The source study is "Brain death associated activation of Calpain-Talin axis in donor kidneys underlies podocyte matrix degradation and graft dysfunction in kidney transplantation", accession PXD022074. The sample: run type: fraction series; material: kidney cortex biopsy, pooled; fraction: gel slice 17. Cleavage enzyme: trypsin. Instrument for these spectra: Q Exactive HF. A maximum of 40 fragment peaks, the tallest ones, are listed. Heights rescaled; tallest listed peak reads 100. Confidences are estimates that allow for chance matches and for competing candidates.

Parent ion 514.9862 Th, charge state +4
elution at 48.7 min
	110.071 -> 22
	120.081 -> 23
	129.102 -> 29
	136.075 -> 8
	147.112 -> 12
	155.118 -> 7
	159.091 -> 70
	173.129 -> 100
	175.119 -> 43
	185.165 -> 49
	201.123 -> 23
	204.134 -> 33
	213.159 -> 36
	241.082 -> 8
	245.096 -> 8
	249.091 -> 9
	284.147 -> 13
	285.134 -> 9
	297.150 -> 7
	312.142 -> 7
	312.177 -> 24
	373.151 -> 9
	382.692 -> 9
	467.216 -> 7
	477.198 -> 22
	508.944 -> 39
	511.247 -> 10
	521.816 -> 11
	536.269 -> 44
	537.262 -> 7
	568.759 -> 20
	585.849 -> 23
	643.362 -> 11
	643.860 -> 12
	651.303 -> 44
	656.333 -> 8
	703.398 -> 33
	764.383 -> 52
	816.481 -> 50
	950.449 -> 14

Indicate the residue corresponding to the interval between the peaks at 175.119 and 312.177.
Gap of 137.058 observed, consistent with residue mass 137.059 for histidine (H).

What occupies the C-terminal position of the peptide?
Arginine (R).

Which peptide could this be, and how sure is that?
SIM[Oxidation]EPM[Oxidation]SLDAWLDSHHR
Conf.: high, 99%

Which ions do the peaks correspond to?
110.07 immonium H, 159.09 immonium W, 173.13 a2, 175.12 y1, 201.12 b2, 245.10 internal-PM[Oxidation], 312.18 y2, 373.15 internal-DAW, 382.69 y6++, 467.22 y7-NH3++, 477.20 b4, 511.25 y8++, 536.27 y4, 568.76 y9++, 651.30 y5, 764.38 y6, 950.45 y7

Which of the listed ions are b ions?
b2 and b4.

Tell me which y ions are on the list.
y1, y2, y4, y5, y6, y7, y8 and y9.

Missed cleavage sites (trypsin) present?
Zero.

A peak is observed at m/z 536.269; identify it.
Identity of m/z 536.269: y4 - the last 4 residues (SHHR), charge 1+.